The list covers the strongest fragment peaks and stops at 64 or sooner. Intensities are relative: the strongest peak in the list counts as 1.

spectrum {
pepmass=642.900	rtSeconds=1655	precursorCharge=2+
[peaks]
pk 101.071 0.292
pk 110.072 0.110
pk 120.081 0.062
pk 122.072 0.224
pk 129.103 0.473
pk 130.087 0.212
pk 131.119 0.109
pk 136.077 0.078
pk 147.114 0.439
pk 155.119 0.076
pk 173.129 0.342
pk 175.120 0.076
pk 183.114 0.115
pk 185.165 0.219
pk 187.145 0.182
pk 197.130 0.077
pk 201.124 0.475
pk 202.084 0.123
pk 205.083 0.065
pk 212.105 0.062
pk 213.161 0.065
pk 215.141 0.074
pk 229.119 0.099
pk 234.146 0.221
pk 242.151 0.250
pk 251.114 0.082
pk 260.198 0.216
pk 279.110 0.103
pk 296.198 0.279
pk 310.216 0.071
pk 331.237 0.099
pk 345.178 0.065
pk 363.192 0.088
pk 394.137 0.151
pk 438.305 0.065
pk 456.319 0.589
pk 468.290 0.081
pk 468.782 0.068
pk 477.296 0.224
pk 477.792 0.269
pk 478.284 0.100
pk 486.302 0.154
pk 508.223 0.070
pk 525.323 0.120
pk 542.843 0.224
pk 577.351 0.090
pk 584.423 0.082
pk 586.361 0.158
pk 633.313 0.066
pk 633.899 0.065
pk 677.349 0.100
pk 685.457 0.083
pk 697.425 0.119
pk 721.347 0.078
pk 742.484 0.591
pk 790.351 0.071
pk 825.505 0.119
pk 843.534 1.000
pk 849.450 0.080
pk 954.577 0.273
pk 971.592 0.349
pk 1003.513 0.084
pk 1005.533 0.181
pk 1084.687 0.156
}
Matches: {"LSLQTGTKPVLK": "firm, 99%"}
Modified residues: none; Molecular formula: C58H105N15O17; Matched intensity: 69%; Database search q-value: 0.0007; Taxon: Saccharomyces cerevisiae; Peptide ends: one end was not made by the enzyme; Order not fixed by the main ion series: P9-V10
Fragment ions: Imm-Q 101.071; y1-H2O 129.103; y1-NH3 130.087; y1 147.114; a2 173.129; b2-H2O 183.114; internal VL-CO 185.165; internal PV 197.130; b2 201.124; internal VL 213.161; internal LQ 242.151; y2 260.198; b3-H2O 296.198; internal PVL 310.216; y4 456.319; y9-H2O++ 477.296; y9-NH3++ 477.792; y9++ 486.302; y10++ 542.843; y11-H2O++ 577.351; y5 584.423; y11++ 586.361; parent-H2O++ 633.899; y6 685.457; y7 742.484; y8 843.534; y9-NH3 954.577; y9 971.592; y10 1084.687

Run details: The sample under study is from Saccharomyces cerevisiae. Sample conditions: material: mitochondria; genotype: wild type; method: Orbitrap Exploris 480, DDA positive mode. The sample was digested using trypsin. Fragmented by HCD.